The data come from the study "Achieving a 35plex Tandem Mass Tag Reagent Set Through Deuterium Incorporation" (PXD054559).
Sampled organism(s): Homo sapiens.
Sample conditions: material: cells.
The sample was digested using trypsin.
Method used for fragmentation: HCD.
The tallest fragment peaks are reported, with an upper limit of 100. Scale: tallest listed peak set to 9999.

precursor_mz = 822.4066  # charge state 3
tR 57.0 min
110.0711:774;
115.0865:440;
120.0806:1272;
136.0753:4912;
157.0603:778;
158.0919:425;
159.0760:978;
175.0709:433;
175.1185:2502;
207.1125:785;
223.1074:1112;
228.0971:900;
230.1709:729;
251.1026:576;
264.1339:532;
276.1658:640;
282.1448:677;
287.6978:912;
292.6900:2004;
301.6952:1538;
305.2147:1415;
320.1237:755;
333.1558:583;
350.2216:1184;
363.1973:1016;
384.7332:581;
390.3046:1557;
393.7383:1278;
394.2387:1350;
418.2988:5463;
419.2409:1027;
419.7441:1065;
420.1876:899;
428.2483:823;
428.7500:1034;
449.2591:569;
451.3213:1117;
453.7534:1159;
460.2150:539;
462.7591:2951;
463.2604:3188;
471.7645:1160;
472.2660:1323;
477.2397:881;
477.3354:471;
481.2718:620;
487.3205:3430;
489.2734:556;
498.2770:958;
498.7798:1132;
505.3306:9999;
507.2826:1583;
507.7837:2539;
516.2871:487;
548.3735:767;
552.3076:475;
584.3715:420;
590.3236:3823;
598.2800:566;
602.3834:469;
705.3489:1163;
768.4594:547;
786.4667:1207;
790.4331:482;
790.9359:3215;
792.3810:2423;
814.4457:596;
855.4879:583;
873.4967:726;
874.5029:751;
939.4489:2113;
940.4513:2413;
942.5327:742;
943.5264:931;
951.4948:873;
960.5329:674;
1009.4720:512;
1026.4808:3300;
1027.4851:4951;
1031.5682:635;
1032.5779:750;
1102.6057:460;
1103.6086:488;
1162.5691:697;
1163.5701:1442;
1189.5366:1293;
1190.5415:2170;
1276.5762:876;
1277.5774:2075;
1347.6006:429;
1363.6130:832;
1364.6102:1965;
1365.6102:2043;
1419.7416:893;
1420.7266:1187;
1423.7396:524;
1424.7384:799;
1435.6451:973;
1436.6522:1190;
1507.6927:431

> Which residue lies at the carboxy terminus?
Arginine, i.e. R.

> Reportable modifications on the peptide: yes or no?
Yes (a TMTpro tag on the N-terminus).

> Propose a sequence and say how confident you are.
[TMTpro]-LSPPSSSAASSYSFSDLNSTR - near certain

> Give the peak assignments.
505.3306 = b2; 418.2988 = b1; 136.0753 = immonium Y; 590.3236 = y5; 487.3205 = b2-18; 1026.4808 = y9; 175.1185 = y1; 792.3810 = y7; 940.4513 = y8 isotope; 939.4489 = y8; 390.3046 = a1; 305.2147 = whole tag; 1189.5366 = y10; 120.0806 = immonium F; 786.4667 = b5; 705.3489 = y6; 223.1074 = int. SY-28; 363.1973 = y3; 159.0760 = int. SA; 477.2397 = y4; 1276.5762 = y11; 1363.6130 = y12; 157.0603 = int. SS-18; 874.5029 = b6 isotope; 1032.5779 = b8 isotope; 873.4967 = b6; 282.1448 = int. SPP; 960.5329 = b7; 276.1658 = y2; 1031.5682 = b8; 855.4879 = b6-18; 251.1026 = int. SY; 768.4594 = b5-18; 460.2150 = y4-17; 264.1339 = int. SPP-18; 1103.6086 = b9 isotope; 477.3354 = a2; 602.3834 = b3; 1102.6057 = b9; 175.0709 = int. SS; 158.0919 = y1-17; 584.3715 = b3-18